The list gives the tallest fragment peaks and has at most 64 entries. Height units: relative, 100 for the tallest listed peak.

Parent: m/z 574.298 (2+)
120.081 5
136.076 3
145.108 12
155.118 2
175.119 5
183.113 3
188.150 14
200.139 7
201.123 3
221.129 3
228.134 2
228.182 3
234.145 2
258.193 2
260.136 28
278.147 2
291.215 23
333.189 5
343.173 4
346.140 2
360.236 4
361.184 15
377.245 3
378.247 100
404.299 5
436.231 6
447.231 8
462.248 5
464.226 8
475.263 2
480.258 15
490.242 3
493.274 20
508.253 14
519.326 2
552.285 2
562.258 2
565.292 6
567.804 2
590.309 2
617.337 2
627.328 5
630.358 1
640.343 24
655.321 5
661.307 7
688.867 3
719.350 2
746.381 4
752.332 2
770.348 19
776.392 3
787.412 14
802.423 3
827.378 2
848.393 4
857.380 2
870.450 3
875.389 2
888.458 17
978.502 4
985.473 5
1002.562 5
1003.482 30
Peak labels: 291.215 [y1], 378.247 [y2], 493.274 [y3], 640.343 [y4], 787.412 [y5], 888.458 [y6], 260.136 [b1], 361.184 [b2], 508.253 [b3], 655.321 [b4], 770.348 [b5], 857.380 [b6], 360.236 [y2-18], 475.263 [y3-18], 870.450 [y6-18], 343.173 [b2-18], 490.242 [b3-18], 752.332 [b5-18], 333.189 [a2], 480.258 [a3], 627.328 [a4], 565.292 [precursor-18^2+], 120.081 [imm. F], 145.108 [cleaved tag]
Peptide call: [iTRAQ4plex]-DTFFDSK[iTRAQ4plex] - almost certain
Elemental formula: C47[13C]6H78N10[15N]2O16; Share of listed intensity explained: 66%; Backbone bonds with an ion: 6 of 6; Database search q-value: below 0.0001; Protein match: Cilia- and flagella-associated protein 276 (Cfap276, Q9DAD0); Residues: 59-65; Order not fixed by the main ion series: none

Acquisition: Taxon: Mus musculus. Recorded for this sample: material: sperm; itraq mix: Cmtm4 knockout and wild type. Protease used: trypsin. Note that the instrument was Q Exactive.